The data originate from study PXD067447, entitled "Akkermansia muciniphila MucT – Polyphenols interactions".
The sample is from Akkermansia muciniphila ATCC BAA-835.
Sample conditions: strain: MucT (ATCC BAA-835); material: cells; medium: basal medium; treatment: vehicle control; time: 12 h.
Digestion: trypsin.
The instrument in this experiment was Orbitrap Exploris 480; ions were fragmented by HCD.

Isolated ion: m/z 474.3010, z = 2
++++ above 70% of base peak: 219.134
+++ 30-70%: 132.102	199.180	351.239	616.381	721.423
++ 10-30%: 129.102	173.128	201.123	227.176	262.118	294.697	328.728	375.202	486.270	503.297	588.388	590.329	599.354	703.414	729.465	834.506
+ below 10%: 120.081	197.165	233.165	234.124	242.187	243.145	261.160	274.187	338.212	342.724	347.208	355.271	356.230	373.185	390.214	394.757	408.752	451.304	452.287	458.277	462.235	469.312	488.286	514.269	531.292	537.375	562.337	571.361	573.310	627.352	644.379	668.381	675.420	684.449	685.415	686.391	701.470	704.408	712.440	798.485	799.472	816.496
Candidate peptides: {"LLKNFISL": "confident"}
Chemical formula: C46H78N10O11
Calculated mass: 946.5852 Da
Mass error: +2.4 ppm
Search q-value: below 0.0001
Measured neutral mass: 946.587 Da
Order not fixed by the main ion series: none
Fragment ions: y2 (219.134), b5 (616.381), y1 (132.102), y6 (721.423), a2 (199.180), b6 (729.465), internal LKNF (503.297), internal NFI (375.202), y6-H2O (703.414), y2-H2O (201.123), y7 (834.506), b5-NH3 (599.354), a5 (588.388), internal NF (262.118), b2 (227.176), b7 (816.496), b6-NH3 (712.440), b4 (469.312), a6 (701.470), internal KNF (390.214), imm. F (120.081), internal NFIS (462.235), internal KN (243.145), b6-H2O++ (356.230), b7++ (408.752), internal NF-CO (234.124), internal FI-CO (233.165), b7-H2O (798.485), internal LK (242.187), b3 (355.271), b4-H2O (451.304), b7-NH3 (799.472), b4-NH3 (452.287), internal FI (261.160)